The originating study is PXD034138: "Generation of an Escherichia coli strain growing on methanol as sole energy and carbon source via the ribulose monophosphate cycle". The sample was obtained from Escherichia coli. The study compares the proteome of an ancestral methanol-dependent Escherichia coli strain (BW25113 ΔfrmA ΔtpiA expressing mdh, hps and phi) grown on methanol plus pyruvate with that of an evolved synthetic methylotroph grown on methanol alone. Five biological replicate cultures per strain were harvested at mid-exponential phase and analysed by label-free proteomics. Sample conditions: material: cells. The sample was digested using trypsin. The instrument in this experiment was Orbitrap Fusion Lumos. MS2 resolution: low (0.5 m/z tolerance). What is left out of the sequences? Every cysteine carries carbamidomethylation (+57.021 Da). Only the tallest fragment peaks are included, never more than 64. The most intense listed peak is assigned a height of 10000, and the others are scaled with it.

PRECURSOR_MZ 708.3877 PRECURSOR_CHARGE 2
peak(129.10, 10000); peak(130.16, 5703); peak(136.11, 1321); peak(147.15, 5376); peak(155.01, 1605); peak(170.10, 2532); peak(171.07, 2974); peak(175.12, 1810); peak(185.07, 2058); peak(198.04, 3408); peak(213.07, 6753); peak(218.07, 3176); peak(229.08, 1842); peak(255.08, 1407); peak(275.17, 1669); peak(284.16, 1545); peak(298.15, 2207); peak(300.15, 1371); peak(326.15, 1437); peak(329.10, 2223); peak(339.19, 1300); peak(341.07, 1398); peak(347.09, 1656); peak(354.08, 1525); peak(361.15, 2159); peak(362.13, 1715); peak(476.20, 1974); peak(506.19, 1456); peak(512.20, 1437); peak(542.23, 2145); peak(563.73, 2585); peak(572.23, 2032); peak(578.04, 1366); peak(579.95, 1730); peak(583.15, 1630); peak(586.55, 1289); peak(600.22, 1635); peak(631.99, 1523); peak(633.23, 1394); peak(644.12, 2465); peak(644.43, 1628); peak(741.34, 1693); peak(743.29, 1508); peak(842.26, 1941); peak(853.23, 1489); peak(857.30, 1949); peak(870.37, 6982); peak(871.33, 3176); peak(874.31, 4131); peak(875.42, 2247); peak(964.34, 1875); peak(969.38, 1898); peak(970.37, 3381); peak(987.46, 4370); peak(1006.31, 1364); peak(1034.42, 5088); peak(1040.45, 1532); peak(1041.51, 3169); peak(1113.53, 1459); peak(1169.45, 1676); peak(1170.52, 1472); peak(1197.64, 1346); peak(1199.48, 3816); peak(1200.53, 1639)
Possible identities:
* RIQNAGTEVVEAK via the M+1 peak: probable, 90%
Modifications: none | Molecular formula: C59H103N19O21 | Monoisotopic mass: 1413.7576 Da | Matched intensity: 25% | Backbone bonds with an ion: 8 of 12 | Residues the ladder does not order: R1-N4, G6-T7
Identified fragments: 129.10 is a1, 147.15 is y1, 218.07 is y2, 347.09 is y3, 512.20 is b4, 583.15 is b5, 741.34 is b7, 870.37 is b8, 871.33 is b8 M+1, 969.38 is b9, 1197.64 is b11